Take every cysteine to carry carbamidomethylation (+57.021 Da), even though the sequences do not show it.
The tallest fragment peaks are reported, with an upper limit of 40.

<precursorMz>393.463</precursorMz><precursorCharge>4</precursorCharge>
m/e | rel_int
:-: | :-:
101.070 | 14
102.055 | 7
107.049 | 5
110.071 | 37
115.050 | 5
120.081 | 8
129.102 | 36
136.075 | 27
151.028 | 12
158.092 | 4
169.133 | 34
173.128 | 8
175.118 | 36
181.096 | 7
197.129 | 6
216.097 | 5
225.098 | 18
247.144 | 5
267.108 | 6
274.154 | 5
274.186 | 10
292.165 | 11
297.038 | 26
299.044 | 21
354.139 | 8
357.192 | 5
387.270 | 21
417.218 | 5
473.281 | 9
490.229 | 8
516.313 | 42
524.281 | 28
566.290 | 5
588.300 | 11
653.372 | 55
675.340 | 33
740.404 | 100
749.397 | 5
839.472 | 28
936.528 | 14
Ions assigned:
175.118,y1+ +R
274.186,y2+ +V
387.270,y3+ +L
516.313,y4+ +E
653.372,y5+ +H
740.404,y6+ +S
839.472,y7+ +V
936.528,y8+ +P
292.165,b2+ +KY
158.092,y1-NH3+
524.281,y9-NH3++
274.154,b2-H2O+
490.229,b4-NH3+
169.133,internal-PV-CO
197.129,internal-PV
216.097,internal-TN
225.098,internal-SH
267.108,internal-HE
354.139,internal-SHE
101.070,Q immonium
102.055,E immonium
110.071,H immonium
136.075,Y immonium
Possible sequences:
* KYTNQPVSHELVR - 99%
PTMs: none
Elemental formula: C69H111N21O21
Matched intensity: 72%
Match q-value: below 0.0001
Protein: Nitroreductase domain-containing protein (HMPREF9195_00928, A0AA87NMA9)
Residues: 15-27
Stretches of unproven order: K1-Y2, T3-Q5

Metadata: Digestion protease: trypsin. Data acquired on Q Exactive.